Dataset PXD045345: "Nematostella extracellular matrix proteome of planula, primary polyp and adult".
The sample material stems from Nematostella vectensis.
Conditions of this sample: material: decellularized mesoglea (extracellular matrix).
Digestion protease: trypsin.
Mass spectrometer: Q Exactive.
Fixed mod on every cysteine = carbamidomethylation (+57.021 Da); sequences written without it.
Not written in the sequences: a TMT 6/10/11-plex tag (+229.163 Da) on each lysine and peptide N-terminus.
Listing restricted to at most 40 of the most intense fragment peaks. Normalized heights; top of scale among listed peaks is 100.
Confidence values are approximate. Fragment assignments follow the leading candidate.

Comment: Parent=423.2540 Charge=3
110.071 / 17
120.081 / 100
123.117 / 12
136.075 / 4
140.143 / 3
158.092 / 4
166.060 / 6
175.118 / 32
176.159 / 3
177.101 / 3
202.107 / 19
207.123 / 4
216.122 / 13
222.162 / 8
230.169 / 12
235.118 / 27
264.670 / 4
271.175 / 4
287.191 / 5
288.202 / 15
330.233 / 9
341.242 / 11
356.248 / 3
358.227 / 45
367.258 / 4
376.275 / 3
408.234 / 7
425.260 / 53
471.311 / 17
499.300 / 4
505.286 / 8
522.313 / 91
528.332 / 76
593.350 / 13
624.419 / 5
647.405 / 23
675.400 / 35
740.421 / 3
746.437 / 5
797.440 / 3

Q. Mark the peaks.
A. immonium H at 110.07 | immonium F at 120.08 | y1-NH3 at 158.09 | y1 at 175.12 | internal PH-CO at 207.12 | cleaved tag at 230.17 | internal PH at 235.12 | y2-NH3 at 271.18 | y2 at 288.20 | a1 at 330.23 | b1 at 358.23 | y3-NH3 at 408.23 | y3 at 425.26 | b2 at 471.31 | y4-NH3 at 505.29 | y4 at 522.31 | b3 at 528.33 | y5 at 593.35 | a4 at 647.41 | b4 at 675.40 | y6 at 740.42 | b5 at 746.44 | y7 at 797.44

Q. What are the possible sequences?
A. QLGFAPHLR, 99%

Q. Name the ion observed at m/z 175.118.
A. For m/z 175.118, the assignment is y1: the last residue (R), charge 1+.

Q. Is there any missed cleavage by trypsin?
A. There are none.

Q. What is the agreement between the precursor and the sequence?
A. m/z (calc) = 423.2539; error = +0.1 ppm.

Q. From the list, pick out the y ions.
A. y1, y2, y3, y4, y5, y6 and y7.